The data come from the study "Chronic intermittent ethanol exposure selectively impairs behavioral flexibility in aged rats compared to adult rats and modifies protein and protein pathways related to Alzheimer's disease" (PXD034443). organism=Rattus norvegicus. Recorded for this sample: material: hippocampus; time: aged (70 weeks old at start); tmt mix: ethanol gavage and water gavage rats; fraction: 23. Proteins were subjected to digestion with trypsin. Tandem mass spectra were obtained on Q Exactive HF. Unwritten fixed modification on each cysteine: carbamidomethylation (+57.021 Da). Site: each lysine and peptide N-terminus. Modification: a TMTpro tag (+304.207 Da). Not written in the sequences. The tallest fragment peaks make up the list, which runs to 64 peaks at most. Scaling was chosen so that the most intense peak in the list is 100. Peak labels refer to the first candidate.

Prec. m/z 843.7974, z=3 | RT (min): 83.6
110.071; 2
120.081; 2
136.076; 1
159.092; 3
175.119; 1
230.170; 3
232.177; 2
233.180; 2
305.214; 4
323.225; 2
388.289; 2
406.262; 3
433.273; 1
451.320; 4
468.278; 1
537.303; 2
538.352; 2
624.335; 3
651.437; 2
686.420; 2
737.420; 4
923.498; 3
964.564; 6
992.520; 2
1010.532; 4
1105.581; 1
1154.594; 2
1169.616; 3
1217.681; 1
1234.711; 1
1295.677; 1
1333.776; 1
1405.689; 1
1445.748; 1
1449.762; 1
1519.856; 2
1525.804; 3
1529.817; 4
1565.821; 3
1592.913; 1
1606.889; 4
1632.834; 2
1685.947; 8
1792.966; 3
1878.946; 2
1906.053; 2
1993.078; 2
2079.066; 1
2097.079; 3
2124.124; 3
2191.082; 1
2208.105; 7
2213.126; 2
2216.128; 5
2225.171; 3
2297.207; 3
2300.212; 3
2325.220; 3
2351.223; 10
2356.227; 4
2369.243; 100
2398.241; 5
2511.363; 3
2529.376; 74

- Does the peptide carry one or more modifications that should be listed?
  No, there is none to report.

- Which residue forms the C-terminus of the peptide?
  The residue is lysine (K).

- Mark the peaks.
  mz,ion
2529.38,precursor+
964.56,y6+
737.42,b4+
451.32,y1+
1010.53,b6+
1606.89,y11+
305.21,whole tag
1565.82,b10+
159.09,imm W
1792.97,y12+
2124.12,y15+
624.34,b3+
406.26,b1+
923.50,b5+
1993.08,y14+
538.35,y2+
1906.05,y13+
651.44,y3+
1878.95,b13+
1519.86,y10+
992.52,b6-H2O+
537.30,b2+
1234.71,y8+
1333.78,y9+
1295.68,b8+
1217.68,y8-NH3+
2079.07,b15+

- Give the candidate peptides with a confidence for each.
  TMSLWSWVNRPSELSK 0.99